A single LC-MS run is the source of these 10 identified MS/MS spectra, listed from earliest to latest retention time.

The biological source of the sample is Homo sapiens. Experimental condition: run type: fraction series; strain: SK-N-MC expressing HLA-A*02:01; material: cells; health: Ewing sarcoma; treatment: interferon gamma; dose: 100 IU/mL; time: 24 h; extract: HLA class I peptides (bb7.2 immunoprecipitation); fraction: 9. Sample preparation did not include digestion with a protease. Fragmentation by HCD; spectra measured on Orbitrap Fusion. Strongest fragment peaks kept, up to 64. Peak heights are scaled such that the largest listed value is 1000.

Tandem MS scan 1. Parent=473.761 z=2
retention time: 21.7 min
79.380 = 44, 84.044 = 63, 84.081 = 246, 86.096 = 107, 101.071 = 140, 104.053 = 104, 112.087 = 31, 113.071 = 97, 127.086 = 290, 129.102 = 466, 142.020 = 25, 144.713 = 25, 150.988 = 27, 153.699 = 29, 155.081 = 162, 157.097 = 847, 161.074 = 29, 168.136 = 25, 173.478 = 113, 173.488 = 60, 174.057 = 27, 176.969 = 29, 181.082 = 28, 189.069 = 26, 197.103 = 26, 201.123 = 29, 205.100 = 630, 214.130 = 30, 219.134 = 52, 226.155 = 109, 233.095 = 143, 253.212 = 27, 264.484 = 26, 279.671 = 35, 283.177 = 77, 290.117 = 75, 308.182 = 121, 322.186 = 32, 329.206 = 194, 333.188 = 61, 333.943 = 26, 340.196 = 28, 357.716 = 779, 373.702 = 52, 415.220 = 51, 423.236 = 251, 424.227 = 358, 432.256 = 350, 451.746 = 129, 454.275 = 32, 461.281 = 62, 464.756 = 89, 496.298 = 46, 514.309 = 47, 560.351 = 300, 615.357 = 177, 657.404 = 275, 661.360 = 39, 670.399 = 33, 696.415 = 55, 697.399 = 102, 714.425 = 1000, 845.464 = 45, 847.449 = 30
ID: TMGPKGRTV
Confidence: 99%
Modifications: none
Residues whose order the peaks leave open: G6-R7
Peak labels:
y7 714.425
y7^2 357.716
a2 205.100
y4 432.256
y5 560.351
int(GP-CO) 127.086
y6 657.404
y8^2 423.236
imm(K-NH3) 84.081
y6^2 329.206
int(GP) 155.081
b2 233.095
int(PK) 226.155
imm(M) 104.053
y7-NH3 697.399
precursor-H2O^2 464.756
int(GPK) 283.177
b3 290.117
y7-H2O 696.415
y2 219.134
b8^2 415.220
y8 845.464
imm(R-NH3) 112.087
int(GR) 214.130
int(MG-CO) 161.074
y2-H2O 201.123
int(GPKG) 340.196
int(MG) 189.069

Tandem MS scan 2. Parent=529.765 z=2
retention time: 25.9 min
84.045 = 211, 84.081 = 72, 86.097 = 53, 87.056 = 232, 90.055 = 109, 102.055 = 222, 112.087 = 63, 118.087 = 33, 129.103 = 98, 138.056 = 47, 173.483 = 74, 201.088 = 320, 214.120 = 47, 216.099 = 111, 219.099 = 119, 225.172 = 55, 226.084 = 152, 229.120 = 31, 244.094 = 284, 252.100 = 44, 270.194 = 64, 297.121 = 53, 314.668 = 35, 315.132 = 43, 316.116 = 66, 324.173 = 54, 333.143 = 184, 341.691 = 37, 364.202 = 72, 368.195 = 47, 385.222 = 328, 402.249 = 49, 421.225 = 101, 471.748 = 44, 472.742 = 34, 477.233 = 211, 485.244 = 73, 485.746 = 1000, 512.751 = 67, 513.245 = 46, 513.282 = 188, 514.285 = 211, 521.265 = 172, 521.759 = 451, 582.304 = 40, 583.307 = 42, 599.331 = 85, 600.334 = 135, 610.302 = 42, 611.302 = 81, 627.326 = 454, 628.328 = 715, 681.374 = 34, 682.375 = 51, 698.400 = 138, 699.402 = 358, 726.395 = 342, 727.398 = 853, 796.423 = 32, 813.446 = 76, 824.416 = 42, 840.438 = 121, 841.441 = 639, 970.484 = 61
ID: RLDQNVNEA
Confidence: 99%
Modifications: none
Residues whose order the peaks leave open: R1-L2
Peak labels:
b5 627.326
b6 726.395
b3 385.222
y2-H2O 201.088
imm(N) 87.056
imm(E) 102.055
imm(E-H2O) 84.045
b4 513.282
y3 333.143
a6 698.400
b7 840.438
y2 219.099
y1 90.055
a5 599.331
b8^2 485.244
y3-NH3 316.116
b2 270.194
imm(R-NH3) 112.087
imm(L/I) 86.097
b3-NH3 368.195
y3-H2O 315.132
b5-NH3 610.302

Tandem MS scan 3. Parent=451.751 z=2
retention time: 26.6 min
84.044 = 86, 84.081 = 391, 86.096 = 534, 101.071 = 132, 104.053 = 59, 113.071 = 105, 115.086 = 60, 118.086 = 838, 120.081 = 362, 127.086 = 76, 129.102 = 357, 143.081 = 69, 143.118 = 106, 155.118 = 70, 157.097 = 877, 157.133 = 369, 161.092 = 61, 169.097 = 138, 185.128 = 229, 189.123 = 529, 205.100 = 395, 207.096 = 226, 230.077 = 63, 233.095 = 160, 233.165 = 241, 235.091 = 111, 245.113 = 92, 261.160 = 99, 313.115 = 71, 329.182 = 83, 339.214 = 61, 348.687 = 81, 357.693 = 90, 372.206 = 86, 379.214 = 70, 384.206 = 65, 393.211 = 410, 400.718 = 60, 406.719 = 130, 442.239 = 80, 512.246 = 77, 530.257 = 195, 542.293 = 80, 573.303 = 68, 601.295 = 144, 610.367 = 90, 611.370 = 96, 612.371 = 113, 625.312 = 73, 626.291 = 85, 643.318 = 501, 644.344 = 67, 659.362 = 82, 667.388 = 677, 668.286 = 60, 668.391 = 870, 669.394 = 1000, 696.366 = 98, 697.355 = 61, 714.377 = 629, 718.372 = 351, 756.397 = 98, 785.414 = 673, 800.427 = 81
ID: ALKNDTAAV
Confidence: 90%
Modifications: none
Residues whose order the peaks leave open: A1-L2, K3-D5, T6-A7
Peak labels:
y1 118.086
b8 785.414
b7 714.377
imm(L/I) 86.096
y2 189.123
b8^2 393.211
imm(K-NH3) 84.081
a2 157.133
y7 718.372
b2 185.128
b7-H2O 696.366
b7^2 357.693
b7-H2O^2 348.687
b5 542.293
b8-H2O^2 384.206
b7-NH3 697.355

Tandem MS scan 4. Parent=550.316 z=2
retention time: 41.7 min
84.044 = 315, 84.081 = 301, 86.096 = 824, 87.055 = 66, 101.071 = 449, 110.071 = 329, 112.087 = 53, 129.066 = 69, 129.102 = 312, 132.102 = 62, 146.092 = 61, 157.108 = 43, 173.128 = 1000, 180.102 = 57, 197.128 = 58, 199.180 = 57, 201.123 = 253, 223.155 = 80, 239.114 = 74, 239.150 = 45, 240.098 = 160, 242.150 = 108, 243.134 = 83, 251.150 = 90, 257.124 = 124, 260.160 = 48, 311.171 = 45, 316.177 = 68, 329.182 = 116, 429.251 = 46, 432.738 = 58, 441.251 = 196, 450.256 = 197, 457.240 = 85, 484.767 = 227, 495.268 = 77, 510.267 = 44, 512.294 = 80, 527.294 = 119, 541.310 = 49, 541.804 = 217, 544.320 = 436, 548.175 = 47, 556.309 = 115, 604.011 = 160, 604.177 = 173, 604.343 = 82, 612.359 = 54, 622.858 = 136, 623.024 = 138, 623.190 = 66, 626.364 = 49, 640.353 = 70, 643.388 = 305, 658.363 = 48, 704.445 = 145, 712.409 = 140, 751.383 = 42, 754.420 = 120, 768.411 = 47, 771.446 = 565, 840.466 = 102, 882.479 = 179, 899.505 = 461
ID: SLQQVRQQL
Confidence: 99%
Modifications: none
Residues whose order the peaks leave open: S1-L2
Peak labels:
a2 173.128
imm(L/I) 86.096
y6 771.446
y7 899.505
imm(Q) 101.071
y4 544.320
imm(Q-NH3) 84.044
y5 643.388
b2 201.123
b8^2 484.767
precursor-NH3^2 541.804
y7^2 450.256
y7-NH3 882.479
b6 712.409
int(QQ) 257.124
y6-NH3 754.420
y4-NH3 527.294
b3 329.182
b5 556.309
y2-H2O 242.150
b7 840.466
b4 457.240
y2-NH3 243.134
int(QQVR) 512.294
y1 132.102
imm(R-NH3) 112.087
precursor-H2O^2 541.310
y5-NH3 626.364
y2 260.160
b3-H2O 311.171

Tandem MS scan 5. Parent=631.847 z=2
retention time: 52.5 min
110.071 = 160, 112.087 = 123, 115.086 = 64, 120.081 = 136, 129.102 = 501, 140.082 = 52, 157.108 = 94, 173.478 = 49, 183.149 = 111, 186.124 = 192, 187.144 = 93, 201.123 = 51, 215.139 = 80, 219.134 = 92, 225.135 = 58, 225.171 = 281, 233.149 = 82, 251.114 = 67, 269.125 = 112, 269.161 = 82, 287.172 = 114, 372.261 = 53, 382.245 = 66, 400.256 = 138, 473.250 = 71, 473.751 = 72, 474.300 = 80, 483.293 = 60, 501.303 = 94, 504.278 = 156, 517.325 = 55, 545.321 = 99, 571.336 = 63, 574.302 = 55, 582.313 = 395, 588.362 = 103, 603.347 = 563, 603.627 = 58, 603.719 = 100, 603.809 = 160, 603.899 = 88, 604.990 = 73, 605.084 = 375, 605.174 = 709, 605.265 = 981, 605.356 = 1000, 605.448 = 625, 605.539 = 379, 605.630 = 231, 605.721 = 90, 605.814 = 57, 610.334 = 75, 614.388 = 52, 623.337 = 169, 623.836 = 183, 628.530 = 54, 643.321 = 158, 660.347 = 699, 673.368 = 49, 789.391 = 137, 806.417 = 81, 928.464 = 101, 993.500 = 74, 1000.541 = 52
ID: RIAGFDERVTV
Confidence: 99%
Modifications: none
Residues whose order the peaks leave open: R1-I2, A3-F5, T10-V11
Peak labels:
b6 660.347
y5 603.347
precursor-NH3^2 M+1 623.836
precursor-NH3^2 623.337
b6-NH3 643.321
b7 789.391
imm(F) 120.081
imm(R-NH3) 112.087
b8-NH3 928.464
b5 545.321
y2 219.134
y4 474.300
y9 993.500
b8^2 M+1 473.751
b8^2 473.250
a5 517.325
y2-H2O 201.123

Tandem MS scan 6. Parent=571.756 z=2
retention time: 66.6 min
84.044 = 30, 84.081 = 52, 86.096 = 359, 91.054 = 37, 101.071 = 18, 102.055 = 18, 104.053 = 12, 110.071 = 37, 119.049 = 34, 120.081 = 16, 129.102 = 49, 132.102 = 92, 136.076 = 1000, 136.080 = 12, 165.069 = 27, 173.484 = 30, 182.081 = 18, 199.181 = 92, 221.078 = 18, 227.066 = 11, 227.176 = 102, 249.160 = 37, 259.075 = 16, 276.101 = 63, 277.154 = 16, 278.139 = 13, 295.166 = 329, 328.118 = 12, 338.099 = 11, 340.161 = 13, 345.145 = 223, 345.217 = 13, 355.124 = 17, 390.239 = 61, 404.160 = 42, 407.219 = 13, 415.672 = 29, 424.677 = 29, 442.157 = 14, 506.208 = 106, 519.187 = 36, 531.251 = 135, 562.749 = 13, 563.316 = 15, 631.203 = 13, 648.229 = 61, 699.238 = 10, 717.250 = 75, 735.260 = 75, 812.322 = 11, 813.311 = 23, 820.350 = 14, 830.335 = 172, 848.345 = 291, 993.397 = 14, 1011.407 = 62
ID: M(ox)QQDESIYL
Confidence: 99%
Modifications: oxidation on M1
Residues whose order the peaks leave open: M1-Q2
Peak labels:
imm(Y) 136.076
imm(L/I) 86.096
y2 295.166
b7 848.345
b7-H2O 830.335
y1 132.102
b6 735.260
b6-H2O 717.250
b2 276.101
b8 1011.407
b5 648.229
y3-H2O 390.239
b3 404.160
b4 519.187
imm(E-H2O) 84.044
imm(Q) 101.071
imm(E) 102.055
y2-H2O 277.154
b2-NH3 259.075
b8-H2O 993.397
a7 820.350
b3-CH4SO 340.161
b5-NH3 631.203
precursor-H2O^2 562.749
imm(M) 104.053

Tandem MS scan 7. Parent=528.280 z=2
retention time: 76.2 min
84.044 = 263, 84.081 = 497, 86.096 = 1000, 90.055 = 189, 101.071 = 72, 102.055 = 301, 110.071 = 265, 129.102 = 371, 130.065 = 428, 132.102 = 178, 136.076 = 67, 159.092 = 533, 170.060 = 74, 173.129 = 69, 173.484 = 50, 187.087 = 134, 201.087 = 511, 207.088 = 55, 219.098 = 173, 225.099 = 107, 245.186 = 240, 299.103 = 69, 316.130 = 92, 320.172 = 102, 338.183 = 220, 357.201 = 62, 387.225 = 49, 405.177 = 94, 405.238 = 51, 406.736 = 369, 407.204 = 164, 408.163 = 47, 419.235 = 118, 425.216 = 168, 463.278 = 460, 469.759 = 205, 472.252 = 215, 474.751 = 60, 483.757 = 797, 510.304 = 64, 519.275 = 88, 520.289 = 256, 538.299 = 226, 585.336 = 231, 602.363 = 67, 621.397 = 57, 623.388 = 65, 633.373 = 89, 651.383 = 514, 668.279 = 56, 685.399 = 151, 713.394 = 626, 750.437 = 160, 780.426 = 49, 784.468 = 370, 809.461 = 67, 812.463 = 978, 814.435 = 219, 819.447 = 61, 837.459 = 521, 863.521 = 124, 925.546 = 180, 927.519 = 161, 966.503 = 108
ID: SLHSLLWEA
Confidence: 99%
Modifications: none
Residues whose order the peaks leave open: S1-H3
Peak labels:
imm(L/I) 86.096
b8^2 483.757
imm(W) 159.092
b7 837.459
b6 651.383
y2-H2O 201.087
imm(E) 102.055
imm(H) 110.071
imm(E-H2O) 84.044
b5-H2O 520.289
b5 538.299
b3 338.183
y1 90.055
y2 219.098
b4 425.216
b4-H2O 407.204
b7^2 419.235
b8 966.503
int(HS) 225.099
b3-H2O 320.172
y3 405.177
int(WE) 316.130
b6-H2O 633.373
precursor-H2O^2 519.275
a2 173.129
a6 623.388
a5 510.304
b7-H2O 819.447
b8-H2O^2 474.751
int(HS-H2O) 207.088

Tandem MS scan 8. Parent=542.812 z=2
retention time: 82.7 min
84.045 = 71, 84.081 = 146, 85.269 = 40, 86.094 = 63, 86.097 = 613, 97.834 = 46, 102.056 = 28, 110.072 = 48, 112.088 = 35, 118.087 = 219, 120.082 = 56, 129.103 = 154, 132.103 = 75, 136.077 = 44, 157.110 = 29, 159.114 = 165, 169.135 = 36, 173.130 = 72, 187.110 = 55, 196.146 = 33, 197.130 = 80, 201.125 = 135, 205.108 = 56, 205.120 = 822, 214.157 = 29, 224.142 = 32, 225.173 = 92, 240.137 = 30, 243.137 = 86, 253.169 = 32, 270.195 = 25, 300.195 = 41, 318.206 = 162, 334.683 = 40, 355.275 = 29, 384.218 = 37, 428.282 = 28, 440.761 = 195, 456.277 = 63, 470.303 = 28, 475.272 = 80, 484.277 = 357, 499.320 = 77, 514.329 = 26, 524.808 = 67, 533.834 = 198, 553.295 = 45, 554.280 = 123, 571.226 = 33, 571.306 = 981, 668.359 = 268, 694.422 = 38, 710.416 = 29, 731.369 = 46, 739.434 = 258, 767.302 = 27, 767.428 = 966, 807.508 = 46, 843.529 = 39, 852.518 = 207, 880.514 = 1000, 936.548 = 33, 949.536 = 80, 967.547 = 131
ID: RIWDPVLSV
Confidence: 99%
Modifications: none
Residues whose order the peaks leave open: R1-I2
Peak labels:
b7 880.514
b4 571.306
b6 767.428
y2 205.120
imm(L/I) 86.097
b8^2 484.277
b5 668.359
a6 739.434
y1 118.087
a7 852.518
b7^2 440.761
y3 318.206
int(LS) 201.125
b8 967.547
b4-NH3 554.280
int(PV) 197.130
b8-H2O 949.536
b8-H2O^2 475.272
int(LS-CO) 173.130
b3 456.277
y2-H2O 187.110
b4-H2O 553.295
y3-H2O 300.195
b5^2 334.683
b6^2 384.218
int(PV-CO) 169.135
imm(R-NH3) 112.088
b2-NH3 253.169
a3 428.282
y5 514.329
b2 270.195

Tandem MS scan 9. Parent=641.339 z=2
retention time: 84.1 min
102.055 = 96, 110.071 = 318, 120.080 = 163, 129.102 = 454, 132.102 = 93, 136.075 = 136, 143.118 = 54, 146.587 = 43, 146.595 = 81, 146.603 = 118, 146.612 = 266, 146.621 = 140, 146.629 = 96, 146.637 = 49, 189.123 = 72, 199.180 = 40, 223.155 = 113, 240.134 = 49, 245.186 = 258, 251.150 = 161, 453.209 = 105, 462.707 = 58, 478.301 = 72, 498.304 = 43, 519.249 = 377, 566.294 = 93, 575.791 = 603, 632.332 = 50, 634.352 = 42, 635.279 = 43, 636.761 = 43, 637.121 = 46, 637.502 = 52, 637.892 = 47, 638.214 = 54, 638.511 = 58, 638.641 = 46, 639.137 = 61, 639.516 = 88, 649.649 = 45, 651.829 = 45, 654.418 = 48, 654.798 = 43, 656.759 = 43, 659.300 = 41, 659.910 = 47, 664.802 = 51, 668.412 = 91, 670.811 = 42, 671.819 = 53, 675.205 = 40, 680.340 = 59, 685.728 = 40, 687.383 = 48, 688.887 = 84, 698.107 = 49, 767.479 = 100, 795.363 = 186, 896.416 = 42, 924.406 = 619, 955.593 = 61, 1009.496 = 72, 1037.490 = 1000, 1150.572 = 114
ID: HLSDLNDELLL
Confidence: 99%
Modifications: none
Residues whose order the peaks leave open: H1-L2, S3-D4
Peak labels:
b9 1037.490
b8 924.406
b10^2 575.791
b9^2 519.249
imm(H) 110.071
y2 245.186
b7 795.363
b2 251.150
b10 1150.572
a2 223.155
b4 453.209
imm(E) 102.055
b5 566.294
y1 132.102
a9 1009.496
b6 680.340
b8^2 462.707
precursor-H2O^2 632.332
a8 896.416

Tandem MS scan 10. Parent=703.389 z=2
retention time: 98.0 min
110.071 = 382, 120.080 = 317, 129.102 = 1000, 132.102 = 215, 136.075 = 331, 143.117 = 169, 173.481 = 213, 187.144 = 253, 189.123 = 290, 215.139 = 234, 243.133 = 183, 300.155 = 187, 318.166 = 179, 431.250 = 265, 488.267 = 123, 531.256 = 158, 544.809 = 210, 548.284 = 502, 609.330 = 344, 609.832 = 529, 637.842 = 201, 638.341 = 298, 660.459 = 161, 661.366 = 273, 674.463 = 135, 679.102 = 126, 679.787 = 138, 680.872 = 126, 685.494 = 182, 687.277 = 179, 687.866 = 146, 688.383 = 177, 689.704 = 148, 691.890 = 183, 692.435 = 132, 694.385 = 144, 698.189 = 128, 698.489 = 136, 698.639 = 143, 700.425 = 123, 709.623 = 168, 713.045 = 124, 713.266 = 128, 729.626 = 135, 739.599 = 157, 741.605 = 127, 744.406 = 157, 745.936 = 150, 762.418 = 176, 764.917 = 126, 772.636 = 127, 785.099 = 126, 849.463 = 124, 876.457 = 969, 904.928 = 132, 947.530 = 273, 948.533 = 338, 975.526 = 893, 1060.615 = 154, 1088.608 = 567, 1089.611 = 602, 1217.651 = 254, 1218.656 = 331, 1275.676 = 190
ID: RIYDITNVLEGI
Confidence: 99%
Modifications: none
Residues whose order the peaks leave open: R1-D4
Peak labels:
b7 876.457
b8 975.526
b9 M+1 1089.611
b9 1088.608
b4 548.284
b10^2 609.330
imm(Y) 136.075
b10 M+1 1218.656
b11^2 M+1 638.341
y2 189.123
a8 947.530
b5 661.366
y4 431.250
b10 1217.651
int(IT-CO) 187.144
int(IT) 215.139
y1 132.102
b9^2 544.809
b11^2 637.842
y3-H2O 300.155
int(LE) 243.133
y3 318.166
b6 762.418
b4-NH3 531.256
b6-H2O 744.406
a9 1060.615
precursor-H2O^2 694.385
b8^2 488.267